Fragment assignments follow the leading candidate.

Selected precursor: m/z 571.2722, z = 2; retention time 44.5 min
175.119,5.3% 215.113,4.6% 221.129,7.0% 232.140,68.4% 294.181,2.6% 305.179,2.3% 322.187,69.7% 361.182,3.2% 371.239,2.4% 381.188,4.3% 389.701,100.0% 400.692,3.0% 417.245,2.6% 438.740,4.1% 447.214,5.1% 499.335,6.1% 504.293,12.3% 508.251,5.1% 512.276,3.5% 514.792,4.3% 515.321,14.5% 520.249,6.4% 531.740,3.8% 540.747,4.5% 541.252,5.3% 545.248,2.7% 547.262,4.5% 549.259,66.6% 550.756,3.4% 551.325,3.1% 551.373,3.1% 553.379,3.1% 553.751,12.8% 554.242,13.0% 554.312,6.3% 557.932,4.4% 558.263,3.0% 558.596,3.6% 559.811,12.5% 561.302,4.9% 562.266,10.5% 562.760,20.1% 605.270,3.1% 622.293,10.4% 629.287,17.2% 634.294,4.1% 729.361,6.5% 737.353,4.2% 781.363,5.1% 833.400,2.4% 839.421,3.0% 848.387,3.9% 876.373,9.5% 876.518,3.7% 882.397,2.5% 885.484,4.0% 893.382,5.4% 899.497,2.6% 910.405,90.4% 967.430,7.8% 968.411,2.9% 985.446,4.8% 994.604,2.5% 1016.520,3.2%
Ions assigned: y1+ +R = 175.119, y2+ +G = 232.140, y3+ +E = 361.182, y4+ +F = 508.251, y5+ +N = 622.293, y6++ +R = 389.701, y7++ +N[Deamidated] = 447.214, b4+ = 520.249, b5+ +N = 634.294, b6+ +F = 781.363, b7+ +E = 910.405, b8+ +G = 967.430, y2-NH3+ = 215.113, y5-NH3+ = 605.270, y6-NH3++ = 381.188, b7-NH3+ = 893.382, a2+ = 221.129, precursor-H2O++ = 562.266, precursor-NH3++ = 562.760, int RNFE = 547.262
Proposed peptide: TFN[Deamidated]RNFEGR
Match probability: 99%
Mods: deamidation on N3
Precursor mass error: -1.2 ppm
Intensity explained: 51%
Bonds covered: 7 of 8

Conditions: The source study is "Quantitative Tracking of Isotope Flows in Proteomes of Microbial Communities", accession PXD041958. Recorded for this sample: organism: acid mine drainage microbial community; material: biofilm; time: time point 0; setting: laboratory bioreactor, 40 °C, aerobic. Enzyme used for proteolysis: trypsin. MS instrument: LTQ Orbitrap Velos | fragmentation: CID.